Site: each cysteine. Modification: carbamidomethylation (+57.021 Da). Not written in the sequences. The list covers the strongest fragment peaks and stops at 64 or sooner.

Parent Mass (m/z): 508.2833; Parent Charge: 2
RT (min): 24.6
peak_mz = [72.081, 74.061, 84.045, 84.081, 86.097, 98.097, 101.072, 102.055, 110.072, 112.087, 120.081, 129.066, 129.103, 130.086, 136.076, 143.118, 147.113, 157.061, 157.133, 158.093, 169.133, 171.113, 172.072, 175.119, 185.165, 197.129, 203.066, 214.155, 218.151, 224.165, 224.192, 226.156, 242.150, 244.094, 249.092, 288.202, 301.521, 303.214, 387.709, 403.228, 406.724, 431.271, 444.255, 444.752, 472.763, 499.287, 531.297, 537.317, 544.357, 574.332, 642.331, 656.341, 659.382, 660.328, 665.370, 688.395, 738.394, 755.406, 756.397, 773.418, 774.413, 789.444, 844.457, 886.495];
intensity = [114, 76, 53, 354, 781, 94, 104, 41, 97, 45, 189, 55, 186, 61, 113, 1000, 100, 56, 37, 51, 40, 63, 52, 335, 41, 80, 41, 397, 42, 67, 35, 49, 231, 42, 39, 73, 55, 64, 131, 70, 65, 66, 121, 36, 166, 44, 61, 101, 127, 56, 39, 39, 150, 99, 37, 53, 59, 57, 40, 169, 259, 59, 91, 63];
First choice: AGLDDLQKR
ID confidence: 99%
Other contenders: -
Elemental formula: C42H74N14O15
Calculated monoisotopic mass: 1014.5458 Da
Error: +6.1 ppm
Explained intensity: 60%
Backbone bonds with an ion: 8 of 8
Protein match: LLM class flavin-dependent oxidoreductase (OGH68_12825, A0ABY6I935)
Location: 326-334
Protein's organism: Streptomyces peucetius
Observed mass: 1014.552 Da
Assigned peaks: int(GL-CO) = 143.118, immonium L/I = 86.097, a3 = 214.155, immonium K-NH3 = 84.081, y1 = 175.119, y6 = 774.413, b3 = 242.150, y8++ = 472.763, y5 = 659.382, y6++ = 387.709, y4 = 544.357, y7++ = 444.255, a2 = 101.072, y3 = 431.271, y2 = 303.214, int(GL) = 171.113, b2 = 129.066, immonium Q-NH3 = 84.045, y1-NH3 = 158.093, immonium R-NH3 = 112.087, y6-H2O = 756.397

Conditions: Species of origin: Streptomyces peucetius subsp. caesius. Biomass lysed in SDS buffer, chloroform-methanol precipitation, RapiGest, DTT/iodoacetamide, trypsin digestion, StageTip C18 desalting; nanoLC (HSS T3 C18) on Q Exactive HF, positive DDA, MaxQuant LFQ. The proteins underwent trypsin digestion. The measurements used Q Exactive HF as the mass spectrometer and HCD for fragmentation.